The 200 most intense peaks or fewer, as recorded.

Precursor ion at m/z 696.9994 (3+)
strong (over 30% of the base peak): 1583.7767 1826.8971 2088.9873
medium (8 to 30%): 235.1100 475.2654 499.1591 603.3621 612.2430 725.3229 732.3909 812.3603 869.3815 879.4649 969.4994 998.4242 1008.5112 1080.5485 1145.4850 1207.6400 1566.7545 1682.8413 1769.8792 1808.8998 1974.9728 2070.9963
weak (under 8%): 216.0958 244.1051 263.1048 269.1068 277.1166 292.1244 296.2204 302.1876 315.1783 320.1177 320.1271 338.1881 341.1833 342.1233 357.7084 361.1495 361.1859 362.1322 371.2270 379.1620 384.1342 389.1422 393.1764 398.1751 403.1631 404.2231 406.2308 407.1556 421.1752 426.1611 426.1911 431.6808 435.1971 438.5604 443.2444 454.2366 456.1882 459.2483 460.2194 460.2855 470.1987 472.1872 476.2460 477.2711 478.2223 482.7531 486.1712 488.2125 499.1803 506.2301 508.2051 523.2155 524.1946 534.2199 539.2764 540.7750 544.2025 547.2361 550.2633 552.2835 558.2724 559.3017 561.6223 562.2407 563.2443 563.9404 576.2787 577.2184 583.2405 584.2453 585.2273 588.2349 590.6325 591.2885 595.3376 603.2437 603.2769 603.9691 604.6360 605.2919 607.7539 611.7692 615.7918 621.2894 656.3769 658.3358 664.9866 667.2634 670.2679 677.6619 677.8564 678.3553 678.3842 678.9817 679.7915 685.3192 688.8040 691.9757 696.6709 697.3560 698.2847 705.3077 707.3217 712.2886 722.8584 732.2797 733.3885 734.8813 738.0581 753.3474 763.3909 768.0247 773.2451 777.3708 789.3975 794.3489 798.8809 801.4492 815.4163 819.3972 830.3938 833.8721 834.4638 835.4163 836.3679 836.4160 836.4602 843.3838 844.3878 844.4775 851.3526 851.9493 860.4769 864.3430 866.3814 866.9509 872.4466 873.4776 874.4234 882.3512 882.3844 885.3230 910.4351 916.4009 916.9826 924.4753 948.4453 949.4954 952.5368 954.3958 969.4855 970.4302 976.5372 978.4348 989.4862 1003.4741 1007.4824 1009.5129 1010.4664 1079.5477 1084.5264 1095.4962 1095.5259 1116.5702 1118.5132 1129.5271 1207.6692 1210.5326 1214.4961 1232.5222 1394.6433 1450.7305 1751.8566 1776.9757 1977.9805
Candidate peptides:
- DFGSVDNFKAEFEKAAASR, probability 99%
Backbone bonds with an ion: 14 of 18
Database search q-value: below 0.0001
Protein: Superoxide dismutase [Mn] (sodA, P66828)
Residues whose order the peaks leave open: D1-F2, A16-R19
Fragment assignments:
235.1100 → a2+
263.1048 → b2+
277.1166 → EF internal
292.1244 → a3+
315.1783 → y3-H2O+
320.1271 → b3+
379.1620 → a4+
389.1422 → b4-H2O+
404.2231 → y4+
407.1556 → b4+
475.2654 → y5+
476.2460 → FKAE internal
488.2125 → b5-H2O+
506.2301 → b5+
590.6325 → y16+++
603.2437 → b6-H2O+
603.3621 → y6+
677.8564 → y12++
678.3553 → y12++ M+1
732.3909 → y7+
733.3885 → y7+ M+1
734.8813 → y13++
798.8809 → b14-H2O++
843.3838 → b15++
864.3430 → b8-H2O+
879.4649 → y8+
882.3512 → b8+
1008.5112 → y9+
1009.5129 → y9+ M+1
1010.4664 → b9+
1079.5477 → y10+
1207.6400 → y11+
1210.5326 → b11+
1450.7305 → y13-H2O+
1566.7545 → y14-NH3+
1583.7767 → y14+
1682.8413 → y15+
1751.8566 → y16-H2O+
1769.8792 → y16+
1808.8998 → y17-H2O+
1826.8971 → y17+
2088.9873 → precursor+

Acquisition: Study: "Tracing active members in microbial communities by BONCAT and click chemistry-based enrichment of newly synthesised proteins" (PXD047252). Organisms in this study: Saccharomyces cerevisiae and Escherichia coli str. K-12 substr. W3110. Experimental condition: extract: newly synthesised protein eluate (amino acid-blocked streptavidin beads). Proteolytic enzyme: trypsin. The mass spectrometer was Bruker Daltonics timsTOF series.